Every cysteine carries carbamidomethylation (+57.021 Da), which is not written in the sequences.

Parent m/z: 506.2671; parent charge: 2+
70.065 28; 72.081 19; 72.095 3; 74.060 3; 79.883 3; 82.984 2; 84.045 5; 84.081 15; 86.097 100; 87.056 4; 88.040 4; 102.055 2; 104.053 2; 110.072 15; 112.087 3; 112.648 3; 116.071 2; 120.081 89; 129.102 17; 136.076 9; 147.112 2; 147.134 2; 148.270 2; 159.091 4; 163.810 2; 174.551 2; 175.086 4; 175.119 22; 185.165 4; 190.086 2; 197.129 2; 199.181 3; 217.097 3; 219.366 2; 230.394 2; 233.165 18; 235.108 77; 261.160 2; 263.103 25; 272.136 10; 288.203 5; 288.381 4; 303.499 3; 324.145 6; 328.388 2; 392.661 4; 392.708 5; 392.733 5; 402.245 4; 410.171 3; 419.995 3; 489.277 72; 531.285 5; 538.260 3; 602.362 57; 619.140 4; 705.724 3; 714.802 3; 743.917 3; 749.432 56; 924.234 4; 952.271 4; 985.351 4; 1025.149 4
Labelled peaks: 175.119 [y1 +R]; 402.245 [y3 +LN]; 489.277 [y4 +S]; 602.362 [y5 +I]; 749.432 [y6 +F]; 263.103 [b2 +DF]; 410.171 [b3 +F]; 272.136 [y2-17]; 88.040 [a1]; 235.108 [a2]; 233.165 [internal-FI-28]; 261.160 [internal-FI]; 86.097 [imm(L/I)]; 87.056 [imm(N)]; 112.087 [imm(R-17)]; 120.081 [imm(F)]
What it could be:
1) DFFISLNR: 0.99
Molecular formula: C47H70N12O13
Calculated monoisotopic mass: 1010.5185 Da
Error: +1.1 ppm
Share of listed intensity explained: 70%
Cleavages seen: 5 of 7
Precursor neutral mass: 1010.520 Da

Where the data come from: Organism: Schistosoma mansoni. Protein digestion was performed with trypsin.